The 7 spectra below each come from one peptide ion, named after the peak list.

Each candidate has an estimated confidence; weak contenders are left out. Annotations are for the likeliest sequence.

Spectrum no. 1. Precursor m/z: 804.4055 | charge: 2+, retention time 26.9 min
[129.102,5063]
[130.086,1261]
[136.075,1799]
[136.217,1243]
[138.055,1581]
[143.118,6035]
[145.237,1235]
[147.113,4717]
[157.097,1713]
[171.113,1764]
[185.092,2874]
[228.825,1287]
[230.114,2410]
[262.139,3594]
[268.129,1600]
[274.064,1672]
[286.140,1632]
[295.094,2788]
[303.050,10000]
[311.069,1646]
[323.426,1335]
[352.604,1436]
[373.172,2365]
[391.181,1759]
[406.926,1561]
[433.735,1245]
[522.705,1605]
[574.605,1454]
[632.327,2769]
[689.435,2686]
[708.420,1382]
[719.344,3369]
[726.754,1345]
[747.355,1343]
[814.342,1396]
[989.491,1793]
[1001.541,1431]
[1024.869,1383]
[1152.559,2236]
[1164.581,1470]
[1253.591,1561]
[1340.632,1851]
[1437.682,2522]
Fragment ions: 147.113 [y1 +K]; 262.139 [y2 +D]; 391.181 [y3 +E]; 632.327 [y5 +LQ]; 747.355 [y6 +D]; 989.491 [y8 +NK]; 1152.559 [y9 +Y]; 1253.591 [y10 +T]; 1340.632 [y11 +S]; 1437.682 [y12 +P]; 719.344 [y12^2]; 171.113 [b2 +GL]; 129.102 [y1-H2O]; 130.086 [y1-NH3]; 373.172 [y3-H2O]; 143.118 [a2]; 157.097 [int. PS-CO]; 185.092 [int. PS]; 268.129 [int. PST-H2O]; 286.140 [int. PST]; 136.075 [Imm-Y]
ID: GLPSTYNKDLQEDK (prob. 99%)
Protein: Argininosuccinate lyase (ASL, P04424)
Species: Homo sapiens
Observed mass: 1606.796 Da

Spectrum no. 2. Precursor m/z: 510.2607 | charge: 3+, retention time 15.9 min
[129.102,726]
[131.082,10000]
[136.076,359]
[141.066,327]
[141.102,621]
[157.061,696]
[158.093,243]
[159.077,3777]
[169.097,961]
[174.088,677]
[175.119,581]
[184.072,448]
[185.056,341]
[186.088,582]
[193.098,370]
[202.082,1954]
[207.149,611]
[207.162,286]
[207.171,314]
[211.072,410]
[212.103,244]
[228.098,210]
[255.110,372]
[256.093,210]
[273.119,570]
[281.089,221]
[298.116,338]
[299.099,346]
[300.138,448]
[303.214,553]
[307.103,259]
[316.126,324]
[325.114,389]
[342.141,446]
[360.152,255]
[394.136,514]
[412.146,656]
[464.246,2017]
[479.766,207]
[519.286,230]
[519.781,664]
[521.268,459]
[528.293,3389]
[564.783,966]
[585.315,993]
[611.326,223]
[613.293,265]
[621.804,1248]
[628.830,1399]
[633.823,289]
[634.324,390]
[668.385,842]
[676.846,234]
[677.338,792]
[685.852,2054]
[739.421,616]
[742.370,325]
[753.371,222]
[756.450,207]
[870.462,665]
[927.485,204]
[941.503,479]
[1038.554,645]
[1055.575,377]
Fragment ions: 303.214 [y2 +RK]; 756.450 [y6]; 479.766 [y8^2 +AM]; 1055.575 [y9 +P]; 528.293 [y9^2]; 585.315 [y10^2 +N]; 628.830 [y11^2 +S]; 685.852 [y12^2 +N]; 159.077 [b2 +SA]; 273.119 [b3 +N]; 360.152 [b4 +S]; 129.102 [y1-H2O]; 668.385 [y5-NH3]; 739.421 [y6-NH3]; 870.462 [y7-NH3]; 941.503 [y8-NH3]; 1038.554 [y9-NH3]; 519.286 [y9-H2O^2]; 519.781 [y9-NH3^2]; 676.846 [y12-H2O^2]; 677.338 [y12-NH3^2]; 141.066 [b2-H2O]; 255.110 [b3-H2O]; 256.093 [b3-NH3]; 342.141 [b4-H2O]; 131.082 [a2]; 141.102 [int. PA-CO]; 158.093 [int. AN-CO]; 169.097 [int. PA]; 174.088 [int. NS-CO]; 184.072 [int. NS-H2O]; 186.088 [int. AN]; 202.082 [int. NS]; 212.103 [int. NP]; 298.116 [int. NSN-H2O]; 300.138 [int. PAM]; 316.126 [int. NSN]
ID: SANSNPAMAPRERK (prob. 99%)
Protein: Somatostatin (SST, P61278)
Species: Homo sapiens
Observed mass: 1527.760 Da

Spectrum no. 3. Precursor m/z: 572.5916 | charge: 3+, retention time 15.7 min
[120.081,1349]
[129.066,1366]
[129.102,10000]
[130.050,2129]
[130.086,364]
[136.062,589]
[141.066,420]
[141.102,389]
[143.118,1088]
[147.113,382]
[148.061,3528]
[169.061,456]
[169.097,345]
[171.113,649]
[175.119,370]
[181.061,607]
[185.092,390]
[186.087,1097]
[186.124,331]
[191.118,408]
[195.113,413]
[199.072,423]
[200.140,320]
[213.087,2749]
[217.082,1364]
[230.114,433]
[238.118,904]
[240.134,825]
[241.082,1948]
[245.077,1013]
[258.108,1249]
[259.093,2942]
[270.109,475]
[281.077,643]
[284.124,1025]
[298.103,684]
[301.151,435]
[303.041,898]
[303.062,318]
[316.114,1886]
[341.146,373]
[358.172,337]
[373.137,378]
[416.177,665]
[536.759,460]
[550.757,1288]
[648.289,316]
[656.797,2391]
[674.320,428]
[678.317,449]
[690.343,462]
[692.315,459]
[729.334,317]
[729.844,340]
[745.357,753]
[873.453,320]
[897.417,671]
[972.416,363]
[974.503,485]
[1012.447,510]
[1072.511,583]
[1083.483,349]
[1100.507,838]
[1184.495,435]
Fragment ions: 148.061 [y1 +E]; 186.124 [b2 +KG]; 301.151 [b3 +D]; 416.177 [b4 +D]; 1100.507 [b11]; 550.757 [b11^2]; 656.797 [b13^2 +PD]; 692.315 [b14^2 +A]; 130.050 [y1-H2O]; 258.108 [y2-H2O]; 259.093 [y2-NH3]; 316.114 [y3-NH3]; 169.097 [b2-NH3]; 284.124 [b3-NH3]; 897.417 [b8-H2O]; 1012.447 [b10-NH3]; 1083.483 [b11-NH3]; 648.289 [b13-NH3^2]; 1072.511 [a11]; 186.087 [int. GGA]; 341.146 [int. GAPD]
ID: KGDDQSRQGGAPDAGQE (prob. 90%)
Protein: T-complex protein 1 subunit gamma (CCT3, P49368)
Species: Homo sapiens
Observed mass: 1714.753 Da

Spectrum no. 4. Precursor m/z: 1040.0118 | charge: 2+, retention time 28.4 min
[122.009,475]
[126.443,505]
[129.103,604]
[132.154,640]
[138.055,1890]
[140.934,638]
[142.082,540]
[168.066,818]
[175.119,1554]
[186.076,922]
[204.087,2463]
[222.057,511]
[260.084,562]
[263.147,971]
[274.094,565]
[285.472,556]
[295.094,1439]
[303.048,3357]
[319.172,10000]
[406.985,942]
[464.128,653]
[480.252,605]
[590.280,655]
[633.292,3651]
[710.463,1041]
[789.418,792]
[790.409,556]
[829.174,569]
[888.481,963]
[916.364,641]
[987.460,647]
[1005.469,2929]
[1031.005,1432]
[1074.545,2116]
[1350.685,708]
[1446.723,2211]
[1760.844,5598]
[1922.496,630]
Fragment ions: 175.119 [y1 +R]; 319.172 [y3 +GS]; 633.292 [y6 +QAD]; 1005.469 [y9 +TRD]; 590.280 [b5]; 789.418 [b7 +KA]; 888.481 [b8 +V]; 1074.545 [b10 +AD]; 1446.723 [b13 +TRD]; 1760.844 [b16 +QAD]; 987.460 [y9-H2O]; 1031.005 [precursor-H2O^2]
ID: LFAEEKAVADTRDQADGSR (prob. 90%)
Protein: Polymeric immunoglobulin receptor (PIGR, P01833)
Species: Homo sapiens
Observed mass: 2078.009 Da

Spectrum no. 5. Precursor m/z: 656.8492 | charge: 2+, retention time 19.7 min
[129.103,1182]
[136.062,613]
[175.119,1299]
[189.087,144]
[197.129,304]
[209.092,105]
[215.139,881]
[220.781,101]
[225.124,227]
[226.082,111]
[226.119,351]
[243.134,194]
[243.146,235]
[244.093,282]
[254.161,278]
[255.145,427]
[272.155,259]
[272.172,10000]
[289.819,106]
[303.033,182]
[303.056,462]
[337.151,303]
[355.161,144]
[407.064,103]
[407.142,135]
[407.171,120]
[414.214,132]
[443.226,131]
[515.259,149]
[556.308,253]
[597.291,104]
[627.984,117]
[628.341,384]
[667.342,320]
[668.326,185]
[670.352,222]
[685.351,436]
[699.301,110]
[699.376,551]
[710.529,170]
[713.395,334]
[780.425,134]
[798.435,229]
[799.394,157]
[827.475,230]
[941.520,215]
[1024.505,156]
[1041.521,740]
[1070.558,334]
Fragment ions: 175.119 [y1 +R]; 272.172 [y2 +P]; 515.259 [y4 +QD]; 628.341 [y5 +I]; 699.376 [y6 +A]; 827.475 [y7 +K]; 941.520 [y8 +N]; 1070.558 [y9 +E]; 243.134 [b2 +EI]; 685.351 [b6]; 798.435 [b7 +I]; 1041.521 [b9 +QD]; 254.161 [y2-H2O]; 255.145 [y2-NH3]; 225.124 [b2-H2O]; 597.291 [b5-NH3]; 667.342 [b6-H2O]; 668.326 [b6-NH3]; 780.425 [b7-H2O]; 215.139 [a2]; 226.082 [int. EN-H2O]; 243.146 [int. NK]; 244.093 [int. EN]; 443.226 [int. ENKA]
ID: EIENKAIQDPR (prob. 99%)
Protein: Polymeric immunoglobulin receptor (PIGR, P01833)
Species: Homo sapiens
Observed mass: 1311.684 Da

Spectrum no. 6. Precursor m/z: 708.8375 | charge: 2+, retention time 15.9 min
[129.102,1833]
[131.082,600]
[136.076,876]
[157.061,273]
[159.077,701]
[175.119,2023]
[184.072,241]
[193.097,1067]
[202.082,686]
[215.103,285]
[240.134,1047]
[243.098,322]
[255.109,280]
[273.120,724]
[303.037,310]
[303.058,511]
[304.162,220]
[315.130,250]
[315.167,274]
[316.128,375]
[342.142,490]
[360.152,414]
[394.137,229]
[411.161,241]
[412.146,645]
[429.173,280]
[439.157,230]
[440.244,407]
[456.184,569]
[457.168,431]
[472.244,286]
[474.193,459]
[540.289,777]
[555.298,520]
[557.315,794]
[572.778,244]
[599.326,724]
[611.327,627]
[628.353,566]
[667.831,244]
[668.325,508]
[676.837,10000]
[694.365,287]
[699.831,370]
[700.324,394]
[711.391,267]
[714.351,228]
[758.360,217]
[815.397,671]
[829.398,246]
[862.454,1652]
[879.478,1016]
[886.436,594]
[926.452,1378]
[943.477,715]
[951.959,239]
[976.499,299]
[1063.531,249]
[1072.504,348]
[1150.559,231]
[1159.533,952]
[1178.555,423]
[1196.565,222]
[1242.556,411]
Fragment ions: 175.119 [y1 +R]; 304.162 [y2 +E]; 557.315 [y4 +PR]; 628.353 [y5 +A]; 943.477 [y8 +PAM[+15.9949]]; 472.244 [y8^2]; 572.778 [y10^2 +SN]; 159.077 [b2 +SA]; 273.120 [b3 +N]; 360.152 [b4 +S]; 474.193 [b5 +N]; 1242.556 [b12]; 540.289 [y4-NH3]; 611.327 [y5-NH3]; 711.391 [y6-CH4SO]; 758.360 [y6-NH3]; 829.398 [y7-NH3]; 879.478 [y8-CH4SO]; 926.452 [y8-NH3]; 440.244 [y8-CH4SO^2]; 255.109 [b3-H2O]; 342.142 [b4-H2O]; 456.184 [b5-H2O]; 457.168 [b5-NH3]; 1178.555 [b12-CH4SO]; 131.082 [a2]; 676.837 [precursor-CH4SO^2]; 699.831 [precursor-H2O^2]; 700.324 [precursor-NH3^2]; 316.128 [int. NSN]
ID: SANSNPAM[+15.9949]APRER (prob. 99%)
Protein: Somatostatin (SST, P61278)
Species: Homo sapiens
Observed mass: 1415.660 Da

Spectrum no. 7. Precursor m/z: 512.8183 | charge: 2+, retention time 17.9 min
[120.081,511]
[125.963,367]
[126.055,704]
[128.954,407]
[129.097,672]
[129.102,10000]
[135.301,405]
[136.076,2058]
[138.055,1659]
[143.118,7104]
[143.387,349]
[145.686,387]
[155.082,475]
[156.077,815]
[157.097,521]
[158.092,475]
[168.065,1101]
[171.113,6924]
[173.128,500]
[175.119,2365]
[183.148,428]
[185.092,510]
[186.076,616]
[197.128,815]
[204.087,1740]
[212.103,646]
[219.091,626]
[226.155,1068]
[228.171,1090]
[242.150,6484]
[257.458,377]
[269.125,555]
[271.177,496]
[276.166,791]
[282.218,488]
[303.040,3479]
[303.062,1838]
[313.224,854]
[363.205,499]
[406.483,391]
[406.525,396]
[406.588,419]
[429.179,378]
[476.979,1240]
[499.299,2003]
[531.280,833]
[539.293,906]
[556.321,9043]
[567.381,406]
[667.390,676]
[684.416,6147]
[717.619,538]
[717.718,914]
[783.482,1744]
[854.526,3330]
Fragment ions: 175.119 [y1 +R]; 499.299 [y4 +PVQ]; 556.321 [y5 +G]; 684.416 [y6 +K]; 783.482 [y7 +V]; 854.526 [y8 +A]; 171.113 [b2 +AV]; 242.150 [b3 +A]; 158.092 [y1-NH3]; 539.293 [y5-NH3]; 667.390 [y6-NH3]; 226.155 [b5-H2O^2]; 143.118 [a2]; 155.082 [int. GP]; 197.128 [int. PV]; 228.171 [int. VK]
ID: AVAVKGPVQR (prob. 95%)
Protein: C-C motif chemokine 24 (CCL24, O00175)
Species: Homo sapiens
Observed mass: 1023.622 Da

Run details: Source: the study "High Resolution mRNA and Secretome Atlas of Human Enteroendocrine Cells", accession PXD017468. Sample: Homo sapiens. The digest was prepared with trypsin. Fragmentation: HCD; instrument: Q Exactive HF.